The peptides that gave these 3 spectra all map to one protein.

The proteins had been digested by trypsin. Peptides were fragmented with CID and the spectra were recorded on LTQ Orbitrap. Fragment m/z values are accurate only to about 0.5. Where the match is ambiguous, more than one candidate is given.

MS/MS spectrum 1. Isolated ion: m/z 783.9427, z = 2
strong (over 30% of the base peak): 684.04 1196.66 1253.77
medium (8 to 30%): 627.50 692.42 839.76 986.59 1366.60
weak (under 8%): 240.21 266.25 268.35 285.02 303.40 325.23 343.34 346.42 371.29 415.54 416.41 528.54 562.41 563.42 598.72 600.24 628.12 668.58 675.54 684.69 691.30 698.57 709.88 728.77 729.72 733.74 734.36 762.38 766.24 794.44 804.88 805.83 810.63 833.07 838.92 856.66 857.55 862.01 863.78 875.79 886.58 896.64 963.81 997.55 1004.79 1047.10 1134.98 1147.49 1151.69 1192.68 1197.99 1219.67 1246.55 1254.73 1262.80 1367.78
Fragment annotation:
ion	m/z
y3	416.41
y5	692.42
y6	839.76
y7	986.59
y9	1196.66
y10	1253.77
y10 2+	627.50
y11 2+	684.04
b4	371.29
b10	1151.69
b8-H2O	857.55
a4	343.34
y10 isotope	1254.73
Proposed peptide: TVIGPIFFEFIQR (near certain)

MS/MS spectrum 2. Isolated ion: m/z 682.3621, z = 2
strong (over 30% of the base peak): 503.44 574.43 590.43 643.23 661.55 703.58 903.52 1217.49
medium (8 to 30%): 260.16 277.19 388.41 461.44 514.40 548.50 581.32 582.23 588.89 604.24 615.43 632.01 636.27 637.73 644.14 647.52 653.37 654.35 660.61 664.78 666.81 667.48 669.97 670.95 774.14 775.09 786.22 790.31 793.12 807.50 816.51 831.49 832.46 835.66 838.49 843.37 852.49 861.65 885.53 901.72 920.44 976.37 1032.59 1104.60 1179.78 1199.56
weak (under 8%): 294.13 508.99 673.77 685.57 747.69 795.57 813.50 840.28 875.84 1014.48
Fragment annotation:
ion	m/z
y2	260.16
y3	388.41
y4	503.44
y5	574.43
y6	703.58
y7	816.51
y8	903.52
y9	1032.59
y10	1179.78
y10 2+	590.43
b4	461.44
b5	548.50
b6	661.55
b7	790.31
b8	861.65
b9	976.37
b10	1104.60
b11	1217.49
y6-H2O	685.57
y8-H2O	885.53
y9-H2O	1014.48
b8-H2O	843.37
b11-H2O	1199.56
Proposed peptide: ALFESIEADQIK (near certain)

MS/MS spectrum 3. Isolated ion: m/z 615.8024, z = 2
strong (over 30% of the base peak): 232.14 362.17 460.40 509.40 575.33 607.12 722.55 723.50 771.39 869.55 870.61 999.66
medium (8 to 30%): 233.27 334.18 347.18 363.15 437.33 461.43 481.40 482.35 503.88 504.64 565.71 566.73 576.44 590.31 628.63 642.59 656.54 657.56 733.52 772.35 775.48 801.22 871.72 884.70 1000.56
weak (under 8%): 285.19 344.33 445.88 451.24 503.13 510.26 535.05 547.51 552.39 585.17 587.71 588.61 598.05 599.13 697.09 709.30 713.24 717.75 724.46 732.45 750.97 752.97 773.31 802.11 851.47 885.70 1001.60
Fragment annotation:
ion	m/z
y2	232.14
y3	347.18
y4	460.40
y5	575.33
y6	722.55
y7	869.55
y8 2+	503.88
b4	509.40
b5	656.54
b6	771.39
b7	884.70
b8	999.66
y7-H2O	851.47
b3-H2O	344.33
a3	334.18
a4	481.40
b3 or y6 2+	362.17
p-H2O 2+	607.12
y4 isotope	461.43
b4 isotope	510.26
y5 isotope	576.44
y6 isotope	723.50
b6 isotope	772.35
b7 isotope	885.70
b8 isotope	1000.56
Proposed peptide: [Gln->pyro-Glu]-QIHFFDIDGR (near certain)

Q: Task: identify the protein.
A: 4-hydroxyphenylpyruvate dioxygenase (hppD, A0A8G2J0W3, Rhizobium leguminosarum).

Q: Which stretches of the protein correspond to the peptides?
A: QIHFFDIDGR (195-204), TVIGPIFFEFIQR (324-336), ALFESIEADQIK (349-360).

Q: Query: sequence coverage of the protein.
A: Out of 369 residues, 35; that is 9%.